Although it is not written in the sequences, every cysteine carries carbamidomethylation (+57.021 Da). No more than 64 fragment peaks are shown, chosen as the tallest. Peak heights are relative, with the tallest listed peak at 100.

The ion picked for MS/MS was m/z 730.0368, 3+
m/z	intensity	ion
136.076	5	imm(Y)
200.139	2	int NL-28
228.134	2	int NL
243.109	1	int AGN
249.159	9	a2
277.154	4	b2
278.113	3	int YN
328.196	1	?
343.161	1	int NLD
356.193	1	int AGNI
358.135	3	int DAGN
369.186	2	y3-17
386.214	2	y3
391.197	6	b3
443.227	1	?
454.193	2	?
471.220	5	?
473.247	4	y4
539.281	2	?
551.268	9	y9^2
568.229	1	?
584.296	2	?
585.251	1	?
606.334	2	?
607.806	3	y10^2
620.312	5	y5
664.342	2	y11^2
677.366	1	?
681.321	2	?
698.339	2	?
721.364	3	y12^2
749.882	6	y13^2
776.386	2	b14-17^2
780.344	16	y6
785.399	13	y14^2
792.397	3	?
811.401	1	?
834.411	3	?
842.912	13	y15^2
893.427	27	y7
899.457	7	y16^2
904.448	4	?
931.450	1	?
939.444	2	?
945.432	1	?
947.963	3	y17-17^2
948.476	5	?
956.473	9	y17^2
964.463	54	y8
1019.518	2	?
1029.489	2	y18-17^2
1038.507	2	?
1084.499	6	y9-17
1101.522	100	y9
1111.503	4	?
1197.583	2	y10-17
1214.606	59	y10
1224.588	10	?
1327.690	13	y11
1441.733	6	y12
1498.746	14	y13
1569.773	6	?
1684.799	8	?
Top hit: LYNLDAGNIIHALCFSPNR
Match confidence: 99%
PTMs: only the fixed ones
Molecular formula: C97H150N28O28S
Bond coverage: 15 of 18
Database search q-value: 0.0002
Precursor neutral mass: 2187.089 Da

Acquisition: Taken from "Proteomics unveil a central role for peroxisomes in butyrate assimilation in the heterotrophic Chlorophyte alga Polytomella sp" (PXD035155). Origin (species): Polytomella sp. SAG 198.80. Sample details: strain: SAG 198.80; material: cells; medium: HAP medium with acetate (1 gC/L); time: exponential growth phase. The peptides result from digestion with trypsin. MS instrument: Q Exactive HF.